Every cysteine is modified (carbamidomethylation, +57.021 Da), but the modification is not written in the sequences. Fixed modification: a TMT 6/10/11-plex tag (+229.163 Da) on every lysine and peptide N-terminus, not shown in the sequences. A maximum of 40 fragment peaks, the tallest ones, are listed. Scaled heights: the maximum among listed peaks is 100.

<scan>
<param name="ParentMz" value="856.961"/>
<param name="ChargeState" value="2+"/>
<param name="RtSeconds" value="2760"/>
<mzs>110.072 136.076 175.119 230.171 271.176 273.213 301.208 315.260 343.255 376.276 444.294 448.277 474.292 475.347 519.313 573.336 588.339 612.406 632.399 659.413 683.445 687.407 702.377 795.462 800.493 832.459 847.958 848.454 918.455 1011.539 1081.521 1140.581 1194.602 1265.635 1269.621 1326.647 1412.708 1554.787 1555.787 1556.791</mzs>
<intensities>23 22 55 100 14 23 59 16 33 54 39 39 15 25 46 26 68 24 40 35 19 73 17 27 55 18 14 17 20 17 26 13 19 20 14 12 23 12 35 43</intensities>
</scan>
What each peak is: 175.119 y1, 444.294 y4, 573.336 y5, 702.377 y6, 918.455 y8, 1081.521 y9, 1194.602 y10, 1265.635 y11, 1412.708 y12, 301.208 b1, 448.277 b2, 519.313 b3, 632.399 b4, 795.462 b5, 1011.539 b7, 1140.581 b8, 1269.621 b9, 1326.647 b10, 271.176 y2-NH3, 273.213 a1, 847.958 precursor-H2O++, 136.076 imm(Y), 230.171 intact tag, 848.454 precursor-H2O++ iso1
Possible sequences: {"AFALYSEEEGVLR": "99%"}
Elemental formula: C75[13C]4H122N17[15N]O24
Calculated mass: 1711.8984 Da
Intensity explained: 56%
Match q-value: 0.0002
Order not shown by the fragments: S6-E7, V11-L12

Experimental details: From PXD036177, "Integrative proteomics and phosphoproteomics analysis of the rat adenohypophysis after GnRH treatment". Sample organism: Rattus norvegicus. Experimental condition: material: adenohypophysis; multiplexed conditions: negative control and GnRH (gonadorelin) treated. The protease here was trypsin. The spectra come from Q Exactive HF, and fragmentation was by HCD.